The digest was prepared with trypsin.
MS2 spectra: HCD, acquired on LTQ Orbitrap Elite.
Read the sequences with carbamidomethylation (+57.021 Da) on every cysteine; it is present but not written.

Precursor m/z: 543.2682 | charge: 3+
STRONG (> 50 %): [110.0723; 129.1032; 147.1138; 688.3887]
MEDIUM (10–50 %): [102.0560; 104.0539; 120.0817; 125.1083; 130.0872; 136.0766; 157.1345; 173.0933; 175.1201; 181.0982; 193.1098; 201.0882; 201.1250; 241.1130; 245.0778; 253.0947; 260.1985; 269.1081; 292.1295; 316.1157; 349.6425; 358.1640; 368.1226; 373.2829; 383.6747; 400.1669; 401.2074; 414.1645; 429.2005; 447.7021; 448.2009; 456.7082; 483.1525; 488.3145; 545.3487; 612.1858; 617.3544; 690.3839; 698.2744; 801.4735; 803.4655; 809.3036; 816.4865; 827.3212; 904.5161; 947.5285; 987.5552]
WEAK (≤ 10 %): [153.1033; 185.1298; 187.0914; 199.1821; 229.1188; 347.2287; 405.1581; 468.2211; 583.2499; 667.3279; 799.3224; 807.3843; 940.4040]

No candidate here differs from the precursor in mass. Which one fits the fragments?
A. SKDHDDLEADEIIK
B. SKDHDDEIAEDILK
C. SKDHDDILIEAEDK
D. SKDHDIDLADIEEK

B, sequence SKDHDDEIAEDILK. b and y ions with a match: 11 for A, 15 for B, 6 for C and 4 for D.

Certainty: 0.99
What each peak is: 147.11 -> y1, 260.20 -> y2, 373.28 -> y3, 488.31 -> y4, 617.35 -> y5, 688.39 -> y6, 801.47 -> y7, 468.22 -> b4, 583.25 -> b5, 292.13 -> b5^2, 698.27 -> b6, 349.64 -> b6^2, 827.32 -> b7, 414.16 -> b7^2, 940.40 -> b8, 129.10 -> y1-18, 130.09 -> y1-17, 809.30 -> b7-18, 405.16 -> b7-18^2, 799.32 -> a7, 157.13 -> internal IA-28, 173.09 -> internal AE-28, 185.13 -> internal IA, 201.09 -> internal AE, 201.13 -> internal DI-28, 229.12 -> internal DI, 245.08 -> internal DE, 253.09 -> internal DH, 316.12 -> internal AED, 358.16 -> internal DEI, 368.12 -> internal DHD, 429.20 -> internal DEIA, 483.15 -> internal DHDD, 102.06 -> immonium E, 110.07 -> immonium H